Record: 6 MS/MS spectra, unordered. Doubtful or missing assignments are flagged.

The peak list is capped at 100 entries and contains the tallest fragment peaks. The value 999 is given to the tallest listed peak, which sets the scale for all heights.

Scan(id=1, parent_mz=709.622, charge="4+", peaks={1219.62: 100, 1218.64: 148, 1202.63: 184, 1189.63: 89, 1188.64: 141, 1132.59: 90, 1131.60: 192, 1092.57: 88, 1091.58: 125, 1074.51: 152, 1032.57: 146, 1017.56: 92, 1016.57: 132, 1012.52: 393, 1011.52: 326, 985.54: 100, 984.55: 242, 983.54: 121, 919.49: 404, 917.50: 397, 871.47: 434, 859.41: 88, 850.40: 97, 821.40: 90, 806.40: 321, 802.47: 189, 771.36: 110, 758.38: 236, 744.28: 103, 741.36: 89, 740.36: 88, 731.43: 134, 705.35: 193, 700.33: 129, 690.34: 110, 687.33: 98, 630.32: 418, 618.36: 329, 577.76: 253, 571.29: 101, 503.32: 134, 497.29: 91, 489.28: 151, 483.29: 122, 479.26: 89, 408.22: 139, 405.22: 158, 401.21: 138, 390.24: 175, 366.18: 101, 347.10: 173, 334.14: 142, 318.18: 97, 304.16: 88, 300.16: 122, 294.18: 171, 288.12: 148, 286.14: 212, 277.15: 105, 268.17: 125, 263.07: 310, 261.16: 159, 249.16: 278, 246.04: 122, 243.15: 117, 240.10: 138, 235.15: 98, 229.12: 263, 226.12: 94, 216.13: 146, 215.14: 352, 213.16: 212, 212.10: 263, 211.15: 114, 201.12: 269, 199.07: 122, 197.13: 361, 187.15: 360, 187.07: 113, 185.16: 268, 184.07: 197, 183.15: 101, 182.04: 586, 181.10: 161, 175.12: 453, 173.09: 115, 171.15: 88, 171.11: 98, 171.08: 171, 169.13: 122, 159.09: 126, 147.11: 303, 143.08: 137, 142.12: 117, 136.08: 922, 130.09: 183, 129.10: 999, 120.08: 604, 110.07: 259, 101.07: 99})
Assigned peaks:
175.12,y1 +R
304.16,y2 +E
489.28,y4 +GK
705.35,y6 +SE
806.40,y7 +T
919.49,y8 +L
1032.57,y9 +I
1218.64,y11 +GE
771.36,y13++ +YC[Carbamidomethyl]
1012.52,y18++
277.15,b2 +LY
618.36,b5 +NKV
983.54,b9
1202.63,b22++
687.33,y6-H2O
249.16,a2
294.18,internal VPP
300.16,internal GEI
347.10,internal C[Carbamidomethyl]GE
366.18,internal PPNG
408.22,internal VPPN
479.26,internal PPNGL
136.08,Imm-Y
Possible sequences: {"LYNKVPPNGLVVYC[Carbamidomethyl]GEILTSEGKER": "high"}
Mods: carbamidomethylation on C14
Monoisotopic mass: 2834.4637 Da
Matched intensity: 26%
Protein match: Eukaryotic release factor 1 (NCU00410, Q1K5S6)
Neutral mass: 2834.459 Da

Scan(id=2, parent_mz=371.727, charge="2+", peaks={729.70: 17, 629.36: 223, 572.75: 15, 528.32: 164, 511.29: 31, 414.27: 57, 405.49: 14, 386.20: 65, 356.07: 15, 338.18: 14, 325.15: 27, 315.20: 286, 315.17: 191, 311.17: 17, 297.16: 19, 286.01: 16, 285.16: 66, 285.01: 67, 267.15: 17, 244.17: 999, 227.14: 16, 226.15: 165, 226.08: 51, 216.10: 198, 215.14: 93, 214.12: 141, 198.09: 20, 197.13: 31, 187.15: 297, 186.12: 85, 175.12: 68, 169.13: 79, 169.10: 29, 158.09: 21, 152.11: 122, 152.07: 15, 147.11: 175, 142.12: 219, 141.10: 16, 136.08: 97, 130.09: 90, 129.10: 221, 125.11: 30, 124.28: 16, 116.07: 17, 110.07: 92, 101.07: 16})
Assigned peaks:
147.11,y1 +K
244.17,y2 +P
315.20,y3 +A
414.27,y4 +V
528.32,y5 +N
629.36,y6 +T
215.14,b2 +LT
129.10,y1-H2O
130.09,y1-NH3
226.15,y2-H2O
227.14,y2-NH3
511.29,y5-NH3
197.13,b2-H2O
311.17,b3-H2O
187.15,a2
141.10,internal AP-CO
169.10,internal AP
186.12,internal NV-CO
198.09,internal TN-H2O
214.12,internal NV
216.10,internal TN
285.16,internal NVA
297.16,internal TNV-H2O
315.17,internal TNV
386.20,internal TNVA
Possible sequences: {"LTNVAPK": "high"}
Mods: none
Monoisotopic mass: 741.4385 Da
Matched intensity: 78%
Protein match: Elongation factor 1-gamma (NCU03826, Q7S7R7)
Neutral mass: 741.439 Da

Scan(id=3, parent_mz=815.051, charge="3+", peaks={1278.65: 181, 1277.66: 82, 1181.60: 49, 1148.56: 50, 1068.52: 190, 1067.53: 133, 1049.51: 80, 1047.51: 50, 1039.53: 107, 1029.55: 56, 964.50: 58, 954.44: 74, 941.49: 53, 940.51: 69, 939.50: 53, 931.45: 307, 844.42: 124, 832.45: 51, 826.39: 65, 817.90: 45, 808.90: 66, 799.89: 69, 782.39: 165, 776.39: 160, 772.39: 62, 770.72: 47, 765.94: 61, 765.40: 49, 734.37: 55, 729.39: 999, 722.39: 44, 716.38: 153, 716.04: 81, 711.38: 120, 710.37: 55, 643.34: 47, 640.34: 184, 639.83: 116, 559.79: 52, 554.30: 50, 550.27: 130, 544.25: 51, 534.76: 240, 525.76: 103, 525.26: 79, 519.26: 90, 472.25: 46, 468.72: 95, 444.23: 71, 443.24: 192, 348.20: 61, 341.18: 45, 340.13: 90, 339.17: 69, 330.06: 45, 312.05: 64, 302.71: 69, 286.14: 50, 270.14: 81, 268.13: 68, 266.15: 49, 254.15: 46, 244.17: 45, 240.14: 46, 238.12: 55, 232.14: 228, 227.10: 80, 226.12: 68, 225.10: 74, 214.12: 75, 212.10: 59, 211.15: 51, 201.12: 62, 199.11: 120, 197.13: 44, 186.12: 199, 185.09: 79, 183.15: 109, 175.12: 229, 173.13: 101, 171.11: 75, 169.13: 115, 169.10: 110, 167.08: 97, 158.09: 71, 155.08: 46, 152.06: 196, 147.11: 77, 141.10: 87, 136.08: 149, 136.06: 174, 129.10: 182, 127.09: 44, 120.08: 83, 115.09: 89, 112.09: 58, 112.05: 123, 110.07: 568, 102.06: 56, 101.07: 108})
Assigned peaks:
175.12,y1 +R
232.14,y2 +G
519.26,y5 +GTE
729.39,y7 +PI
844.42,y8 +D
931.45,y9 +S
1068.52,y10 +H
534.76,y10++
1181.60,y11 +L
1278.65,y12 +P
639.83,y12++
158.09,y1-NH3
711.38,y7-H2O
525.76,y10-H2O++
544.25,b6-H3PO4
826.39,b9-H3PO4
954.44,b10-H3PO4
1067.53,b11-H3PO4
1277.66,b13-H3PO4
808.90,b16-H3PO4++
782.39,prec-H3PO4+++
127.09,internal GP-CO
155.08,internal GP
171.11,internal IG
183.15,internal LP-CO
211.15,internal LP
225.10,internal HS
226.12,internal PQ
340.13,internal HSD
348.20,internal PLH
550.27,internal PLHSD
101.07,Imm-Q
102.06,Imm-E
110.07,Imm-H
112.09,Imm-R-NH3
Possible sequences: {"GSSSS[Phospho]RGPQQLPLHSDPIGTEGR": "very low", "GSS[Phospho]SSRGPQQLPLHSDPIGTEGR": "very low", "GSSS[Phospho]SRGPQQLPLHSDPIGTEGR": "very low", "GS[Phospho]SSSRGPQQLPLHSDPIGTEGR": "very low"}
Protein match: Vacuolar calcium ion transporter (NCU06366, V5IQ54)
Neutral mass: 2442.131 Da

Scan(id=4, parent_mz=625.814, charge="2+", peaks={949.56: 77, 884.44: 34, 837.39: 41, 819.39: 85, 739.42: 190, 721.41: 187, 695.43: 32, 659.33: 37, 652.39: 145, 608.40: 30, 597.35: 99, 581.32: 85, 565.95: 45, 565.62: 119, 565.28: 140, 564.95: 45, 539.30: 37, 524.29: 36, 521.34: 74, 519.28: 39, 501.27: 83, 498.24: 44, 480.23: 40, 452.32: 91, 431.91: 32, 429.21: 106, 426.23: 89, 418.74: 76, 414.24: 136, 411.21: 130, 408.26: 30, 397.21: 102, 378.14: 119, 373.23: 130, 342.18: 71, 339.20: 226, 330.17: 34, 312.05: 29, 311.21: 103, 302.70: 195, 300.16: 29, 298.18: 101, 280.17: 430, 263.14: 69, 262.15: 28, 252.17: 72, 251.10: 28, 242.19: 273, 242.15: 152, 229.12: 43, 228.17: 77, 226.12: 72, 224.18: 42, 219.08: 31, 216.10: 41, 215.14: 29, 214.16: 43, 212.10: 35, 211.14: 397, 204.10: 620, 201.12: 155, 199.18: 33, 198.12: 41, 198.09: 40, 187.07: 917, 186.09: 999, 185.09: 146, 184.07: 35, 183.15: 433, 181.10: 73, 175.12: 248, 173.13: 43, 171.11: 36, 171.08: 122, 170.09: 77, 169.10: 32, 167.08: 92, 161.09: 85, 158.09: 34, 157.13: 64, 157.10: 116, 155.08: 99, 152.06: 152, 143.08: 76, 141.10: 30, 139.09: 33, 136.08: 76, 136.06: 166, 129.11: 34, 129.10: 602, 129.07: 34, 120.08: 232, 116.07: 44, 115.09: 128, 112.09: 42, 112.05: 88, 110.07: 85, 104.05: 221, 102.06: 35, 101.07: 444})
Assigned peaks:
204.10,y2 +QG
414.24,y4 +PL
501.27,y5 +S
242.19,b2 +LK
837.39,b7
186.09,y2-H2O
187.07,y2-NH3
300.16,y3-NH3
397.21,y4-NH3
224.18,b2-H2O
311.21,b3-H3PO4
408.26,b4-H3PO4
521.34,b5-H3PO4
652.39,b6-H3PO4
739.42,b7-H3PO4
819.39,b7-H2O
418.74,b8-H3PO4++
949.56,b9-H3PO4
280.17,internal SPL-H2O
298.18,internal SPL
339.20,internal PLQ
342.18,internal PLM
378.14,internal S[Phospho]PL
426.23,internal SPLQ
429.21,internal PLMS
101.07,Imm-Q
104.05,Imm-M
Possible sequences: {"LKS[Phospho]PLMSPLQG": "high"}
Mods: phosphorylation on S3
Monoisotopic mass: 1249.6142 Da
Matched intensity: 47%
Protein match: Nucleoside diphosphatase (NCU08027, Q7SAL4)
Neutral mass: 1249.613 Da

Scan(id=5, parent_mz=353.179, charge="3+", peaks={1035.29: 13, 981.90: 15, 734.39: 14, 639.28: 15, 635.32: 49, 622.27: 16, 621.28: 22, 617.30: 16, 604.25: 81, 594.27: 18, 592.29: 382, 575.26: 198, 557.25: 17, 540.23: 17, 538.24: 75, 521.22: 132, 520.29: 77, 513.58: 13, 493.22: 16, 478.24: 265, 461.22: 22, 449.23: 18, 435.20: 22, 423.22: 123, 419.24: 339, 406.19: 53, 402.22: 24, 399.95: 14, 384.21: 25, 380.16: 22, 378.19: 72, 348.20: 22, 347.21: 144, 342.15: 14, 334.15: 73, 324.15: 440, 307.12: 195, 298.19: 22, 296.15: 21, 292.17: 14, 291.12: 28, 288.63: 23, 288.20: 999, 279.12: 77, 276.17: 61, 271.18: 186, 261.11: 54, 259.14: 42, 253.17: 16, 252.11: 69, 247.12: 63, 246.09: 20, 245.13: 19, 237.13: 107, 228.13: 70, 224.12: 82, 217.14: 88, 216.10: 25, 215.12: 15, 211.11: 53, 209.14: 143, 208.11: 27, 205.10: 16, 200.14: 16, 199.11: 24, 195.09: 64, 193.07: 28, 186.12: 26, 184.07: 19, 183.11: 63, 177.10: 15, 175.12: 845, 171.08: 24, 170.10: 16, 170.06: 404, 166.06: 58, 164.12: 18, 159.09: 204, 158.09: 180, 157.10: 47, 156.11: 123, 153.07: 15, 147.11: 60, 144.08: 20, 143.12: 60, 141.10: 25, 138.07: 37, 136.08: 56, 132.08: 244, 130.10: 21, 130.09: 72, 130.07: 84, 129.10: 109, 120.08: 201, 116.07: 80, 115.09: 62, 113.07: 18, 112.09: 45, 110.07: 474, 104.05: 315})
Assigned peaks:
175.12,y1 +R
288.20,y2 +L
419.24,y3 +M
520.29,y4 +T
635.32,y5 +D
734.39,y6 +V
324.15,b2 +WH
423.22,b3 +V
538.24,b4 +D
639.28,b5 +T
158.09,y1-NH3
271.18,y2-NH3
402.22,y3-NH3
617.30,y5-H2O
621.28,b5-H2O
296.15,a2
209.14,internal HV-CO
217.14,internal ML-CO
237.13,internal HV
245.13,internal ML
104.05,Imm-M
110.07,Imm-H
112.09,Imm-R-NH3
159.09,Imm-W
Possible sequences: {"WHVDTMLR": "high"}
Mods: none
Monoisotopic mass: 1056.5175 Da
Matched intensity: 50%
Protein match: AP-1 complex subunit gamma (NCU04121, Q1K7M9)
Neutral mass: 1056.515 Da

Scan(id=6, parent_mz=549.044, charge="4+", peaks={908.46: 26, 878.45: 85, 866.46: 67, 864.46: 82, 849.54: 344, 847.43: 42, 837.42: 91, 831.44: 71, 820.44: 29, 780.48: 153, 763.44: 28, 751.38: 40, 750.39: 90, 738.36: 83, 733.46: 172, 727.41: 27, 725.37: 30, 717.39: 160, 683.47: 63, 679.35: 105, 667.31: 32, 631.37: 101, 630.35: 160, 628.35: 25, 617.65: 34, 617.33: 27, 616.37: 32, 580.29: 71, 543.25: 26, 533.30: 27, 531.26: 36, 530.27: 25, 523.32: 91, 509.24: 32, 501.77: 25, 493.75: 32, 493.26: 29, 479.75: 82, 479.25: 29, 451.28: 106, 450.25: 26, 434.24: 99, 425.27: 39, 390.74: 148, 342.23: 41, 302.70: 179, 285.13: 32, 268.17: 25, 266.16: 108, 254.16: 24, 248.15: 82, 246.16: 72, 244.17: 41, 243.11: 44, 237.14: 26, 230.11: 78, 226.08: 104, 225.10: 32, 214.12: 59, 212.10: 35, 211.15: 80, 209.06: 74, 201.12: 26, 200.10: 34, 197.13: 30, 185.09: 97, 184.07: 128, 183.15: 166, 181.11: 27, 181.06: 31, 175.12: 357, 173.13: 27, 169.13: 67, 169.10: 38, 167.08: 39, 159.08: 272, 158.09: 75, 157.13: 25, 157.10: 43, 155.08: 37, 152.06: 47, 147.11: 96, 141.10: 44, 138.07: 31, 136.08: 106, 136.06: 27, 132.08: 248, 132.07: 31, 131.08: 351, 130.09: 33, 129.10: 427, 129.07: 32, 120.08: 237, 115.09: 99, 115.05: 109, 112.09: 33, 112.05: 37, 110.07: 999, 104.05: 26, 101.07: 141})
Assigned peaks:
175.12,y1 +R
342.23,y6++
533.30,y15+++
159.08,b2 +SA
230.11,b3 +A
667.31,b8
738.36,b9 +A
837.42,b10 +V
908.46,b11 +A
158.09,y1-NH3
849.54,y8-H3PO4
425.27,y8-H3PO4++
212.10,b3-H2O
131.08,a2
200.10,internal AAG
214.12,internal AAA
268.17,internal PGL
101.07,Imm-Q
110.07,Imm-H
112.09,Imm-R-NH3
Possible sequences: {"SAAAGTHAAVAQPLPS[Phospho]PGLLKR": "fairly high"}
Mods: phosphorylation on S16
Monoisotopic mass: 2192.1467 Da
Matched intensity: 35%
Protein match: TORC1 growth control complex subunit Kog1 (NCU00621, Q7SI31)
Neutral mass: 2192.147 Da

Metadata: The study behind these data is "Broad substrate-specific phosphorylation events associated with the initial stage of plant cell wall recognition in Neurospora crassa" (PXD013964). Sampled organism(s): Neurospora crassa. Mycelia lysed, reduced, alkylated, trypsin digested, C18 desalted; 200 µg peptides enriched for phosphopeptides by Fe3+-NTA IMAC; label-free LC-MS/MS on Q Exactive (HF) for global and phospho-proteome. The sample was digested using trypsin.